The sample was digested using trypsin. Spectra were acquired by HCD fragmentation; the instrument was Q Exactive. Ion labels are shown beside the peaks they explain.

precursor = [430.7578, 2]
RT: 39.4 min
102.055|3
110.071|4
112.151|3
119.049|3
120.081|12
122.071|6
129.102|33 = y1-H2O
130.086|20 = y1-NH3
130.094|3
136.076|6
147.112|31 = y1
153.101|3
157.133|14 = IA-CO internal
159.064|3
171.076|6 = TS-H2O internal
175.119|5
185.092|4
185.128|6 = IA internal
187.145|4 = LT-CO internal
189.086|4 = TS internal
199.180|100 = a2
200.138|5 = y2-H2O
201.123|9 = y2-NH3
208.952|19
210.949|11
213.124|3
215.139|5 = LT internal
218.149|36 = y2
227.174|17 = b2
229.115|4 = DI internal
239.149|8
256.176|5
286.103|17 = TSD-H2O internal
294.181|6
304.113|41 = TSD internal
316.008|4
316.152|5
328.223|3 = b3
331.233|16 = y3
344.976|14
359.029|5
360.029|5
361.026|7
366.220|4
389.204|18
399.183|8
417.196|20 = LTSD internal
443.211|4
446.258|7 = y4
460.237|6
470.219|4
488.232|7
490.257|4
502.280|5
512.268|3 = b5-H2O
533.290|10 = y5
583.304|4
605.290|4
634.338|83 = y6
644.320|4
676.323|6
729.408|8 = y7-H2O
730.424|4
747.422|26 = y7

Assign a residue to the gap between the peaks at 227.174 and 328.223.
The gap is 101.049, which matches threonine (T), residue mass 101.048.

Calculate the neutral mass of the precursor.
From (m/z − 1.00728) × 2 we get 859.501 Da.

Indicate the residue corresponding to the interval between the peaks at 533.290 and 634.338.
The match is threonine (T): gap 101.048, residue mass 101.048.

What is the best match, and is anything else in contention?
ILTSDIAK (99%)

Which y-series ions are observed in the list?
y1, y2, y3, y4, y5, y6 and y7.